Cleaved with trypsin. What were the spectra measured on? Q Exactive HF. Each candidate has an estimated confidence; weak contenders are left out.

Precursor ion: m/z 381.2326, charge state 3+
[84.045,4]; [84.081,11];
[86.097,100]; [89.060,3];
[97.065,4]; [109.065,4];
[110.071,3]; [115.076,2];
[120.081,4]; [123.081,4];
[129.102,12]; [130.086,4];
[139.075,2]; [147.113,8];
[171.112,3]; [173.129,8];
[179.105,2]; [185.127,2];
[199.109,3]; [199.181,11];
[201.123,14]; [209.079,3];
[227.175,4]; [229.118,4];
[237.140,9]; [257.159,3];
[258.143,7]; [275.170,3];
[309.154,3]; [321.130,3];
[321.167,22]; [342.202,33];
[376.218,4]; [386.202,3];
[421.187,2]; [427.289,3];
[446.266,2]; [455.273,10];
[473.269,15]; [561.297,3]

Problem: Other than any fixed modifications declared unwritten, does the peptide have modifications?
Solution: None to report.

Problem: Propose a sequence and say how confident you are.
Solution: {"LIDILTPTQK": 0.99}

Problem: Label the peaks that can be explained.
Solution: 84.045: imm. Q-NH3 | 84.081: imm. K-NH3 | 86.097: imm. L/I | 129.102: y1-H2O | 130.086: y1-NH3 | 147.113: y1 | 171.112: internal TP-CO | 199.109: internal TP | 199.181: a2 | 201.123: internal ID-CO | 227.175: b2 | 229.118: internal ID | 237.140: y4^2+ | 257.159: y2-H2O | 258.143: y2-NH3 | 275.170: y2 | 342.202: b3 | 376.218: y3 | 473.269: y4

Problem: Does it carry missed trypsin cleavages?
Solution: No site was missed.

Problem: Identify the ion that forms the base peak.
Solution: m/z 86.097: imm. L/I, the immonium ion of leucine or isoleucine.

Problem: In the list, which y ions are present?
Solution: y1, y2, y3 and y4.